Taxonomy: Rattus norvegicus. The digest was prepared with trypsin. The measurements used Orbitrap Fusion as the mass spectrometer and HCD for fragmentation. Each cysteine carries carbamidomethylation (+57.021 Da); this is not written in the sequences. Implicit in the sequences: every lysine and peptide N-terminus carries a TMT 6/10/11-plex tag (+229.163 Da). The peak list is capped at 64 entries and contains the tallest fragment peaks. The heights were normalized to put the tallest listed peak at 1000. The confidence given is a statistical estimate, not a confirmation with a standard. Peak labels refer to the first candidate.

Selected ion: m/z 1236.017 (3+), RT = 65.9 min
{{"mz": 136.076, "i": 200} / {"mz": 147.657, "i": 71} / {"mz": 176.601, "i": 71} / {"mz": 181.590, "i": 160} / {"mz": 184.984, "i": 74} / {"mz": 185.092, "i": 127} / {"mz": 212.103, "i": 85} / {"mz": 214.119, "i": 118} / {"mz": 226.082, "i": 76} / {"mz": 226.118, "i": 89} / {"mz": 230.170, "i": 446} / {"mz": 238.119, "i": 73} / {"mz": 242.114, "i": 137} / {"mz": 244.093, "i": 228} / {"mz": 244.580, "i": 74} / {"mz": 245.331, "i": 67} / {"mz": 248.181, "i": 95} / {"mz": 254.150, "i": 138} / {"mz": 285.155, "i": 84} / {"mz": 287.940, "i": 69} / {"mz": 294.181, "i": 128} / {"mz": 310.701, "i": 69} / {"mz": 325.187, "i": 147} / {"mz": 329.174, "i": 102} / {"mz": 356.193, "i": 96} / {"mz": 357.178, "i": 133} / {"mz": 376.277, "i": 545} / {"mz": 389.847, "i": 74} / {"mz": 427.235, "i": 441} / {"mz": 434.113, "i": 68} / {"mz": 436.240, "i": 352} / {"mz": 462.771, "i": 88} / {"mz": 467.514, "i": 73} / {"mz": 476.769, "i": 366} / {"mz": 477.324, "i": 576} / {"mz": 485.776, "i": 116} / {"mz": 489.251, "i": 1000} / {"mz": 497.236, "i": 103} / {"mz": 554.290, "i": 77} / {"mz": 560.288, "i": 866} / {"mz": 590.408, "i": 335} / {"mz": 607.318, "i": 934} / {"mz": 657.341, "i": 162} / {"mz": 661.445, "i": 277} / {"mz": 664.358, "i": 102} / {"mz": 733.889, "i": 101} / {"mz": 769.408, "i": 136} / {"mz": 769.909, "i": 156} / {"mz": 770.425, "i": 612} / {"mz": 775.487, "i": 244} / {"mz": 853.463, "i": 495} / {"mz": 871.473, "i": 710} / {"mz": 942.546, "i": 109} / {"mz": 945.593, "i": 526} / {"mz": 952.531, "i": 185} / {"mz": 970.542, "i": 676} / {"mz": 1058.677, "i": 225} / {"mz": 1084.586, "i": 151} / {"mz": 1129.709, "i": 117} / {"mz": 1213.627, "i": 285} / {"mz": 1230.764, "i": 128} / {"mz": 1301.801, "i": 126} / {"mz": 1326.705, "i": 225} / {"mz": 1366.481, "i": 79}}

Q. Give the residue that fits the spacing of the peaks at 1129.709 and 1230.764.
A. Measured gap 101.055 versus residue mass 101.048: a match to threonine (T).

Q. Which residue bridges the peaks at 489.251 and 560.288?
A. Difference 71.037, in line with alanine (A) (residue mass 71.037).

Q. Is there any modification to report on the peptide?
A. Modifications to report: none.

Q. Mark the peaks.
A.
  376.277 y(1) +K
  477.324 y(2) +T
  590.408 y(3) +L
  661.445 y(4) +A
  775.487 y(5) +N
  945.593 y(7) +GL
  1058.677 y(8) +L
  1129.709 y(9) +A
  1230.764 y(10) +T
  1301.801 y(11) +A
  489.251 b(3) +SGD
  560.288 b(4) +A
  657.341 b(5) +P
  770.425 b(6) +L
  871.473 b(7) +T
  970.542 b(8) +V
  1084.586 b(9) +N
  1213.627 b(10) +E
  1326.705 b(11) +L
  853.463 b(7)-H2O
  952.531 b(8)-H2O
  942.546 a(8)
  214.119 int(VN)
  226.082 int(NE-H2O)
  244.093 int(NE)
  285.155 int(GLN)
  356.193 int(GLNA)
  357.178 int(NEL)
  136.076 immonium Y
  230.170 cleaved tag

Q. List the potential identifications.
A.
- SGDAPLTVNELGTAYVSATTGAVATALGLNALTK (high)

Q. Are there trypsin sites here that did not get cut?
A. No, none.

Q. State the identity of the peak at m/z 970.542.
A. The identity of the m/z 970.542 peak is b(8): the first 8 residues (SGDAPLTV), charge 1+.

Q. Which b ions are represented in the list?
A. b3, b4, b5, b6, b7, b8, b9, b10 and b11.